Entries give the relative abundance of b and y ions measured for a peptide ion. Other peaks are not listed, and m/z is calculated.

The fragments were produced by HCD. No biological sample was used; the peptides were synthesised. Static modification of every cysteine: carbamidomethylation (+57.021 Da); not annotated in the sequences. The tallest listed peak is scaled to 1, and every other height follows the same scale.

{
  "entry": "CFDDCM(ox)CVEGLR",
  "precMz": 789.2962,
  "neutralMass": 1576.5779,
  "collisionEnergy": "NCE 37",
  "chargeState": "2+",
  "ions": {"175.119": [0.659, "y1"],"288.203": [0.107, "y2"],"308.106": [0.253, "b2"],"345.224": [1.000, "y3"],"423.133": [0.282, "b3"],"474.267": [0.724, "y4"],"520.720": [0.018, "y8(2+)"],"538.160": [0.141, "b4"],"573.336": [0.355, "y5"],"698.191": [0.022, "b5"],"733.366": [0.711, "y6"],"880.402": [0.109, "y7"],"1040.432": [0.100, "y8"],"1155.459": [0.085, "y9"],"1270.486": [0.179, "y10"]}
}

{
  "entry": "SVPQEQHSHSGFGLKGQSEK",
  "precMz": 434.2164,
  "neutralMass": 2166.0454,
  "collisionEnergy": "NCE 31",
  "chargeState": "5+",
  "ions": {"147.113": [0.332, "y1"],"187.108": [0.300, "b2"],"338.685": [0.153, "y6(2+)"],"363.187": [0.138, "y3"],"412.219": [0.047, "b4"],"423.738": [0.160, "y8(2+)"],"425.554": [0.049, "y12(3+)"],"454.565": [0.046, "y13(3+)"],"491.246": [0.088, "y4"],"497.272": [0.056, "y9(2+)"],"500.251": [0.145, "y14(3+)"],"525.783": [0.063, "y10(2+)"],"540.602": [0.056, "b15(3+)"],"548.267": [1.000, "y5"],"569.299": [0.274, "y11(2+)"],"585.952": [0.107, "y16(3+)"],"587.765": [0.057, "b11(2+)"],"628.638": [0.103, "y17(3+)"],"637.828": [0.110, "y12(2+)"],"676.362": [0.237, "y6"],"681.344": [0.130, "y13(2+)"],"749.873": [0.050, "y14(2+)"],"846.468": [0.070, "y8"],"1137.590": [0.066, "y11"]}
}

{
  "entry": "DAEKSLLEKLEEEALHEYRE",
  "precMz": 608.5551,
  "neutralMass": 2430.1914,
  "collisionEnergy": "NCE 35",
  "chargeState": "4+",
  "ions": {"148.060": [0.044, "y1"],"187.071": [0.457, "b2"],"304.162": [0.053, "y2"],"316.114": [0.138, "b3"],"367.167": [1.000, "y5(2+)"],"423.709": [0.132, "y6(2+)"],"444.209": [0.068, "b4"],"459.227": [0.219, "y7(2+)"],"467.225": [0.424, "y3"],"473.225": [0.065, "y11(3+)"],"507.777": [0.025, "b9(2+)"],"515.923": [0.283, "y12(3+)"],"523.749": [0.184, "y8(2+)"],"531.241": [0.103, "b5"],"558.937": [0.078, "y13(3+)"],"564.319": [0.136, "b10(2+)"],"588.270": [0.366, "y9(2+)"],"596.267": [0.704, "y4"],"596.632": [0.150, "y14(3+)"],"612.651": [0.083, "b16(3+)"],"628.840": [0.052, "b11(2+)"],"634.327": [0.088, "y15(3+)"],"644.325": [0.299, "b6"],"652.791": [0.748, "y10(2+)"],"655.665": [0.048, "b17(3+)"],"663.337": [0.441, "y16(3+)"],"693.362": [0.058, "b12(2+)"],"706.036": [0.404, "y17(3+)"],"709.333": [0.864, "y11(2+)"],"733.326": [0.565, "y5"],"749.050": [0.221, "y18(3+)"],"757.409": [0.168, "b7"],"757.883": [0.076, "b13(2+)"],"772.729": [0.016, "y19(3+)"],"773.381": [0.306, "y12(2+)"],"793.401": [0.130, "b14(2+)"],"837.902": [0.126, "y13(2+)"],"846.410": [0.099, "y6"],"849.943": [0.048, "b15(2+)"],"886.452": [0.151, "b8"],"894.444": [0.072, "y14(2+)"],"917.448": [0.059, "y7"],"918.473": [0.026, "b16(2+)"],"950.986": [0.021, "y15(2+)"],"994.502": [0.052, "y16(2+)"],"1014.547": [0.039, "b9"],"1046.490": [0.047, "y8"],"1175.533": [0.033, "y9"],"1304.575": [0.013, "y10"]}
}

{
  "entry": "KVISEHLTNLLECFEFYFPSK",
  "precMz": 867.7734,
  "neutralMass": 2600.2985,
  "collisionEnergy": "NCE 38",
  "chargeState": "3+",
  "ions": {"147.113": [0.127, "y1"],"228.171": [0.062, "b2"],"234.145": [0.266, "y2"],"331.198": [1.000, "y3"],"341.255": [0.042, "b3"],"347.698": [0.128, "b6(2+)"],"404.240": [0.053, "b7(2+)"],"454.764": [0.078, "b8(2+)"],"478.266": [0.337, "y4"],"511.785": [0.320, "b9(2+)"],"557.329": [0.047, "b5"],"568.327": [0.162, "b10(2+)"],"641.329": [0.102, "y5"],"689.390": [0.044, "b12(2+)"],"694.388": [0.154, "b6"],"769.406": [0.056, "b13(2+)"],"788.398": [0.089, "y6"],"807.472": [0.130, "b7"],"917.440": [0.090, "y7"],"1022.563": [0.125, "b9"],"1064.509": [0.055, "y8"],"1135.647": [0.126, "b10"],"1224.539": [0.102, "y9"],"1466.666": [0.051, "y11"]}
}

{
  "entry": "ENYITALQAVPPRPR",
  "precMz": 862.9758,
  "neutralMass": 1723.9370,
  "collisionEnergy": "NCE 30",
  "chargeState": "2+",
  "ions": {"175.119": [0.094, "y1"],"244.093": [0.237, "b2"],"272.172": [0.199, "y2"],"407.156": [0.442, "b3"],"460.775": [0.021, "y8(2+)"],"517.317": [0.045, "y9(2+)"],"520.240": [0.089, "b4"],"525.326": [0.050, "y4"],"552.835": [0.064, "y10(2+)"],"603.359": [0.135, "y11(2+)"],"621.288": [0.061, "b5"],"622.378": [1.000, "y5"],"659.901": [0.090, "y12(2+)"],"692.325": [0.134, "b6"],"721.447": [0.160, "y6"],"741.433": [0.109, "y13(2+)"],"792.484": [0.215, "y7"],"798.454": [0.537, "y14(2+)"],"805.409": [0.098, "b7"],"920.542": [0.240, "y8"],"933.468": [0.066, "b8"],"1004.505": [0.159, "b9"],"1033.626": [0.164, "y9"],"1103.573": [0.071, "b10"],"1104.664": [0.132, "y10"],"1205.711": [0.241, "y11"],"1318.795": [0.049, "y12"],"1453.780": [0.084, "b13"]}
}

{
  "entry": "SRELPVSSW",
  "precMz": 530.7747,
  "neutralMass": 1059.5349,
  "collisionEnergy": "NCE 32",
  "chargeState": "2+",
  "ions": {"205.097": [1.000, "y1"],"244.140": [0.029, "b2"],"292.129": [0.582, "y2"],"292.164": [0.145, "b5(2+)"],"341.698": [0.014, "b6(2+)"],"373.183": [0.100, "b3"],"379.161": [0.070, "y3"],"385.214": [0.028, "b7(2+)"],"478.230": [0.012, "y4"],"486.267": [0.530, "b4"],"575.282": [0.079, "y5"],"583.320": [0.051, "b5"],"682.388": [0.788, "b6"],"769.420": [0.556, "b7"],"856.452": [0.580, "b8"]}
}

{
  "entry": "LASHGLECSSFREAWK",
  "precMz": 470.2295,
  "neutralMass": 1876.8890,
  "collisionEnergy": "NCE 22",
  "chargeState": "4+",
  "ions": {"147.113": [0.017, "y1"],"185.128": [0.048, "b2"],"354.687": [0.016, "b7(2+)"],"434.703": [0.012, "b8(2+)"],"505.756": [0.037, "y8(2+)"],"536.253": [0.093, "y13(3+)"],"565.263": [0.410, "y14(3+)"],"585.772": [0.102, "y9(2+)"],"588.942": [1.000, "y15(3+)"],"650.293": [0.046, "y10(2+)"],"735.346": [0.083, "y12(2+)"],"773.359": [0.013, "b14(2+)"]}
}

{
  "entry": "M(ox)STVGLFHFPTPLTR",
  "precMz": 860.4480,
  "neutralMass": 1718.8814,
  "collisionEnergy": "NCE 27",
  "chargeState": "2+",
  "ions": {"175.119": [0.080, "y1"],"235.075": [0.117, "b2"],"276.167": [0.037, "y2"],"336.122": [0.071, "b3"],"435.191": [0.039, "b4"],"484.769": [0.076, "y8(2+)"],"486.303": [0.168, "y4"],"492.212": [0.031, "b5"],"558.303": [0.051, "y9(2+)"],"605.296": [0.049, "b6"],"614.846": [0.044, "y10(2+)"],"643.356": [0.300, "y11(2+)"],"684.404": [1.000, "y6"],"692.890": [0.164, "y12(2+)"],"743.414": [0.206, "y13(2+)"],"752.365": [0.036, "b7"],"786.930": [0.064, "y14(2+)"],"831.472": [0.651, "y7"],"889.424": [0.275, "b8"],"968.531": [0.656, "y8"],"1036.492": [0.333, "b9"],"1115.600": [0.493, "y9"],"1228.684": [0.110, "y10"],"1234.593": [0.081, "b11"],"1285.705": [0.427, "y11"],"1384.774": [0.098, "y12"],"1444.729": [0.028, "b13"],"1485.821": [0.036, "y13"],"1545.777": [0.029, "b14"]}
}